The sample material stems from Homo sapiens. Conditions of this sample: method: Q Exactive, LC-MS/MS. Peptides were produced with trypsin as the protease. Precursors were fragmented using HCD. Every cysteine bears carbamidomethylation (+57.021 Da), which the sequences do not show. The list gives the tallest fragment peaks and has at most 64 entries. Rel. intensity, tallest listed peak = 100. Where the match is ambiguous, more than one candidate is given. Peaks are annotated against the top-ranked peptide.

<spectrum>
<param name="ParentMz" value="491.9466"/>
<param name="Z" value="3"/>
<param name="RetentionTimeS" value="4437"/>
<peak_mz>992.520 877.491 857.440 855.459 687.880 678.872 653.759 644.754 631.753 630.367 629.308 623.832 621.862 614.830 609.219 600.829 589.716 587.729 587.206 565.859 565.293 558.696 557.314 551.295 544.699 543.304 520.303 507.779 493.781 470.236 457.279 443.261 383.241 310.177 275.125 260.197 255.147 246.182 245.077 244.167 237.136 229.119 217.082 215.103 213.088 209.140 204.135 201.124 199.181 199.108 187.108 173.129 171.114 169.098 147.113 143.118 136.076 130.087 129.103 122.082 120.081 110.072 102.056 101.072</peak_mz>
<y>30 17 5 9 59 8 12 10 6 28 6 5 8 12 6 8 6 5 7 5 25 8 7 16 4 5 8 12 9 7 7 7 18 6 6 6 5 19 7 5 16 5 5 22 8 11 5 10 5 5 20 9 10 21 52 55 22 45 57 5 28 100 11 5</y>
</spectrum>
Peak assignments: 147.113 y1 | 246.182 y2 | 383.241 y3 | 520.303 y4 | 630.367 y10²⁺ | 687.880 y11²⁺ | 215.103 b2 | 614.830 b10²⁺ | 129.103 y1-H2O | 130.087 y1-NH3 | 678.872 y11-H2O²⁺ | 187.108 a2 | 201.124 internal EV-CO | 209.140 internal HV-CO | 217.082 internal N(deam)E-CO | 229.119 internal EV | 237.136 internal HV | 245.077 internal N(deam)E | 275.125 internal HH | 102.056 imm(E) | 110.072 imm(H)
Peptide: VN(deam)EVERLIHHVK, 0.99
PTMs: deamidation on N2
Molecular formula: C65H108N20O19
Calculated monoisotopic mass: 1472.8100 Da
From protein: Amine oxidase [flavin-containing] B (MAOB, P27338)
Residues: 82-93
Residues the ladder does not order: E3-I8